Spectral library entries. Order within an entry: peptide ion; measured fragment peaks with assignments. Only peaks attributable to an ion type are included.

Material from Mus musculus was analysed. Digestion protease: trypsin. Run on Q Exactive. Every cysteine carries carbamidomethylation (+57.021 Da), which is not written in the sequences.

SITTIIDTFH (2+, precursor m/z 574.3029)
pic 120.08 / 0.02 <imm F>
pic 156.08 / 0.50 <y_1>
pic 173.13 / 1.00 <a_2>
pic 175.11 / 0.03 <TT-CO internal>
pic 185.09 / 0.09 <TT-H2O internal>
pic 187.14 / 0.03 <IT-CO internal>
pic 199.18 / 0.02 <II-CO internal>
pic 201.12 / 0.27 <b_2>
pic 203.10 / 0.06 <TT internal>
pic 215.14 / 0.03 <IT internal>
pic 227.18 / 0.03 <II internal>
pic 284.16 / 0.05 <b_3-H2O>
pic 285.13 / 0.05 <y_2-H2O>
pic 302.17 / 0.03 <b_3>
pic 303.15 / 0.12 <y_2>
pic 312.16 / 0.02 <IDT-H2O internal>
pic 330.17 / 0.02 <IDT internal>
pic 385.21 / 0.07 <b_4-H2O>
pic 404.19 / 0.08 <y_3>
pic 519.22 / 0.13 <y_4>
pic 614.30 / 0.02 <y_5-H2O>
pic 632.31 / 0.19 <y_5>
pic 727.38 / 0.02 <y_6-H2O>
pic 745.39 / 0.12 <y_6>
pic 846.43 / 0.06 <y_7>
pic 947.48 / 0.03 <y_8>
Conf.: 0.99

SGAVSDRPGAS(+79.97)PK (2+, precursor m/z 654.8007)
pic 129.10 / 0.39 <y_1-H2O>
pic 145.06 / 0.43 <b_2>
pic 147.11 / 0.08 <y_1>
pic 216.10 / 1.00 <b_3>
pic 226.15 / 0.09 <y_2-H2O>
pic 244.17 / 0.69 <y_2>
pic 287.17 / 0.30 <a_4>
pic 315.17 / 0.13 <b_4>
pic 538.30 / 0.30 <y_6-H3PO4>
pic 605.81 / 0.98 <precursor-H3PO4^2+>
pic 673.33 / 0.15 <b_7>
pic 694.40 / 0.16 <y_7-H3PO4>
pic 809.42 / 0.16 <y_8-H3PO4>
pic 896.46 / 0.69 <y_9-H3PO4>
pic 898.44 / 0.09 <b_10>
pic 967.46 / 0.48 <b_11-H3PO4>
pic 995.53 / 0.09 <y_10-H3PO4>
Conf.: 0.99